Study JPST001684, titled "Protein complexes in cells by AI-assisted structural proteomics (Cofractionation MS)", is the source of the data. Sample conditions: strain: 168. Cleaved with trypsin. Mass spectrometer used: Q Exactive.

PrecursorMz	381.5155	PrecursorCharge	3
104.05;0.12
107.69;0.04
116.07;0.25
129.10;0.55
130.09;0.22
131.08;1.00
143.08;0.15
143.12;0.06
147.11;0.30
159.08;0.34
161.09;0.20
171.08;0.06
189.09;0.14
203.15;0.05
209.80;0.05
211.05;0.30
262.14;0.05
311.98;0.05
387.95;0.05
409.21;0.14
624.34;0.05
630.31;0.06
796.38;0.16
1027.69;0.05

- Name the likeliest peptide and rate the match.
  SASTGDSKFDK, probability 0.99

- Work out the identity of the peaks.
  a2 131.08
y1-18 129.10
b2 159.08
y1 147.11
y1-17 130.09
internal ST-28 161.09
y7 796.38
y3 409.21
internal ST 189.09
internal ST-18 171.08
y2 262.14
y5 624.34

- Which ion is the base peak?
  The peak at m/z 131.08 belongs to a2, i.e. the first 2 residues (SA), charge 1+, minus CO.

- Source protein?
  Carboxy-terminal processing protease CtpA (ctpA, O34666), residues 36 to 46.

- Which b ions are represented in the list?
  b2.

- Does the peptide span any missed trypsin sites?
  1, C-terminal to K8.